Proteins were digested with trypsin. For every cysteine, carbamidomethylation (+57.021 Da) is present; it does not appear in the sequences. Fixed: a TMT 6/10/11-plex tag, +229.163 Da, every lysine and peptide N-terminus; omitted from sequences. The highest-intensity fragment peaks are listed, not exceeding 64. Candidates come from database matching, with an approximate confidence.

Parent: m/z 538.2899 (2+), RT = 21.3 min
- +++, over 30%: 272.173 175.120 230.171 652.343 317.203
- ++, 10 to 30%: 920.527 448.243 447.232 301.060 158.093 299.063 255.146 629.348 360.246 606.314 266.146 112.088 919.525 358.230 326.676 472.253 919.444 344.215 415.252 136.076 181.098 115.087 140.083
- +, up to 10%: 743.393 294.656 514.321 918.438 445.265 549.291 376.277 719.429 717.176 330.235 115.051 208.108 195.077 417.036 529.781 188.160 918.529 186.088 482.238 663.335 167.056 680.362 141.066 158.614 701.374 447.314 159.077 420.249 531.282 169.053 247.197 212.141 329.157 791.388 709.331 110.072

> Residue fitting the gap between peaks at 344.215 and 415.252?
The observed gap, 71.037, agrees with the residue mass of alanine (A), 71.037.

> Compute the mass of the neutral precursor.
1074.565 Da; that is (m/z − 1.00728) times 2.

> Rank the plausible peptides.
#1 NAVDNASR (prob. 98%)

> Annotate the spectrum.
112.088 [immonium R-17]; 158.093 [y1-17]; 175.120 [y1]; 230.171 [intact tag]; 344.215 [b1]; 415.252 [b2]; 447.232 [y4]; 514.321 [b3]; 529.781 [parent-17^2]; 629.348 [b4]; 743.393 [b5]

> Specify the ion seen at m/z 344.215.
m/z 344.215 is assigned as b1, that is, the first residue (N), charge 1+.

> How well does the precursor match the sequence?
The expected m/z is 538.2883, making the error +2.9 ppm.